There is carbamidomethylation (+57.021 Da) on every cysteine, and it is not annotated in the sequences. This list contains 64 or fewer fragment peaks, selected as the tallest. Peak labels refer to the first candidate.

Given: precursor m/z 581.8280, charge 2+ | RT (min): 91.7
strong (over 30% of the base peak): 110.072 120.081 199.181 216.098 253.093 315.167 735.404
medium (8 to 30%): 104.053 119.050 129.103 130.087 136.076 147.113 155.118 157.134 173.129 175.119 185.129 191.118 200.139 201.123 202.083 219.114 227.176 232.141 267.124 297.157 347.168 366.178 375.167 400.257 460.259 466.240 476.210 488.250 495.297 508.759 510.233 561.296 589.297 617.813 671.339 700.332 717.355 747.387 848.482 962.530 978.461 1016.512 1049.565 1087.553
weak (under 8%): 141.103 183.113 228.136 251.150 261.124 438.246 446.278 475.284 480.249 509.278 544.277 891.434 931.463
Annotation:
147.11  y1+
475.28  y4+
735.40  y6+
848.48  y7+
962.53  y8+
1049.57  y9+
201.12  b2+
315.17  b3+
129.10  y1-H2O+
130.09  y1-NH3+
183.11  b2-H2O+
297.16  b3-H2O+
671.34  b6-NH3+
173.13  a2+
375.17  int PYN
488.25  int NIPY
589.30  int PYNIT
136.08  immonium Y
Matches:
1. ISNIPYNITK 99%
Error: +1.8 ppm; Backbone bonds with an ion: 6 of 9; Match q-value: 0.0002; Neutral mass: 1161.641 Da; Residues the ladder does not order: P5-Y6, N7-T9

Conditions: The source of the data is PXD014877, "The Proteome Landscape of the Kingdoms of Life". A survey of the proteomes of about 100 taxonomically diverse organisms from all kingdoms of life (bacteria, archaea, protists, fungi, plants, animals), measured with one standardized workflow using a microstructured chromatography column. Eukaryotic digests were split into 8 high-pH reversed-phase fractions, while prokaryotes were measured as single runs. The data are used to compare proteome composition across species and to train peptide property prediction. Recorded for this sample: organism: Gallus gallus; fraction: high-pH fraction 7. Digestion: trypsin. Precursors were fragmented using HCD; instrument: Q Exactive.